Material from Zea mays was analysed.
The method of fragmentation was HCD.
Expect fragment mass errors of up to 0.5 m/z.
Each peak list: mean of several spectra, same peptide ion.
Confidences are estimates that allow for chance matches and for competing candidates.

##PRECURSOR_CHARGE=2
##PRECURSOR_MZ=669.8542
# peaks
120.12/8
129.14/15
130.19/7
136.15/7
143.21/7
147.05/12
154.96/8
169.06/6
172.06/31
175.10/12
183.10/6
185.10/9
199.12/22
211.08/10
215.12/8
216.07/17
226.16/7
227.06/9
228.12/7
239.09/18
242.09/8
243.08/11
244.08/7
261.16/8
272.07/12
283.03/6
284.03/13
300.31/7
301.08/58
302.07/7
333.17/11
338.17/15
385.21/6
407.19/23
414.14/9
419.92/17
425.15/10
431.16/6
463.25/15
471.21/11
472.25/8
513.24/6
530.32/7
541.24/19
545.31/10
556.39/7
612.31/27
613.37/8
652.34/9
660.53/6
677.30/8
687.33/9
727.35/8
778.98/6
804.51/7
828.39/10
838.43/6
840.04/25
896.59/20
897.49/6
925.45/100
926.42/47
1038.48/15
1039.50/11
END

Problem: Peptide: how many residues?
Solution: 13 amino acid residues.

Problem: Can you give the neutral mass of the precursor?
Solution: A neutral mass of 1337.694 Da follows from (m/z − 1.00728) × 2.

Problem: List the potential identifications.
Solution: NGELPTDAGVIPR
Estimated probability: 0.99
Other contenders: none found

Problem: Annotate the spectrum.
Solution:
154.96	b2-NH3
172.06	b2
175.10	y1
272.07	y2
283.03	b3-H2O
284.03	b3-NH3
301.08	b3
385.21	y3
414.14	b4
463.25	y9++
541.24	y5
612.31	y6
613.37	y6 iso1
727.35	y7
828.39	y8
838.43	b9-NH3
925.45	y9
926.42	y9 iso1
1038.48	y10
1039.50	y10 iso1

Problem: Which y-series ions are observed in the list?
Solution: y1, y2, y3, y5, y6, y7, y8, y9 and y10.